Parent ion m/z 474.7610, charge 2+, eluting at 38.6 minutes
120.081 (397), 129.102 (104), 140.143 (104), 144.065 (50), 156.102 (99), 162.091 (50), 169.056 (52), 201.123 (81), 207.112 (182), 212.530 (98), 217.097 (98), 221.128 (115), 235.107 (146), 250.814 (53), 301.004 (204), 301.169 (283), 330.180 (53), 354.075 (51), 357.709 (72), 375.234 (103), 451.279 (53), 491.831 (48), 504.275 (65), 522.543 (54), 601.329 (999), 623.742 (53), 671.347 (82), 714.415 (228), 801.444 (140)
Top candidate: FSLPEK[Lactyl]R
Match confidence: probable, 90%
Mods: lactylation on K6; Elemental formula: C43H69N11O13; Calculated monoisotopic mass: 947.5076 Da; Error: -0.2 ppm; Matched intensity: 69%; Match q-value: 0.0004
Annotated peaks: 601.329 (y4); 120.081 (Imm-F); 301.169 (y4++); 714.415 (y5); 207.112 (a2); 235.107 (b2); 801.444 (y6); 375.234 (y2); 217.097 (b2-H2O); 201.123 (internal SL); 357.709 (y5++); 504.275 (y3); 330.180 (b3-H2O)

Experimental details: Origin (species): Frankliniella sp. BIOUG14947-G11. Sample conditions: material: whole insect; extract: anti-lactyllysine immunoaffinity enrichment. The proteins had been digested by trypsin. Run on Q Exactive HF, fragmented with HCD.